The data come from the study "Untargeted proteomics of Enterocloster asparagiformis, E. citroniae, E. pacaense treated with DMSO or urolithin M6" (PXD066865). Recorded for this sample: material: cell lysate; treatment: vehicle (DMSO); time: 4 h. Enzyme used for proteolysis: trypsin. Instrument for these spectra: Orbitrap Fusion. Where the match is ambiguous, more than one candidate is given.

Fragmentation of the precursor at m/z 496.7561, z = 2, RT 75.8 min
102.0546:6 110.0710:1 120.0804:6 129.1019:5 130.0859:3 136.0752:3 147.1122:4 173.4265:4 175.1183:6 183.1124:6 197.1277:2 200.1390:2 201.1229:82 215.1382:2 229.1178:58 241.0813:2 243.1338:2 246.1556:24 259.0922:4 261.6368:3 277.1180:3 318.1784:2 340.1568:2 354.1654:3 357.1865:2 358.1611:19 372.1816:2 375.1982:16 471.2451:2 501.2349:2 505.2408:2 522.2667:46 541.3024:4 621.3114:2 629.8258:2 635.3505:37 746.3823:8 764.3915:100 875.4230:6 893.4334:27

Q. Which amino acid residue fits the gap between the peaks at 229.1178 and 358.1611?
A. Gap: 129.0433 | Match: glutamate (E) | Residue mass: 129.0426

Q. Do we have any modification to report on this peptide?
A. No, there is none to report.

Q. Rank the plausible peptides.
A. {"VEELFEAR": "confident, 99%"}

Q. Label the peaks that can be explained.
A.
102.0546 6 E immonium
110.0710 1 unassigned
120.0804 6 F immonium
129.1019 5 unassigned
130.0859 3 unassigned
136.0752 3 unassigned
147.1122 4 unassigned
173.4265 4 unassigned
175.1183 6 y1
183.1124 6 unassigned
197.1277 2 unassigned
200.1390 2 unassigned
201.1229 82 a2
215.1382 2 EL-28 internal
229.1178 58 b2
241.0813 2 EE-18 internal
243.1338 2 EL internal
246.1556 24 y2
259.0922 4 EE internal
261.6368 3 y4(2+)
277.1180 3 FE internal
318.1784 2 y5(2+)
340.1568 2 unassigned
354.1654 3 unassigned
357.1865 2 y3-18
358.1611 19 b3
372.1816 2 unassigned
375.1982 16 y3
471.2451 2 b4
501.2349 2 unassigned
505.2408 2 y4-17
522.2667 46 y4
541.3024 4 unassigned
621.3114 2 unassigned
629.8258 2 unassigned
635.3505 37 y5
746.3823 8 y6-18
764.3915 100 y6
875.4230 6 y7-18
893.4334 27 y7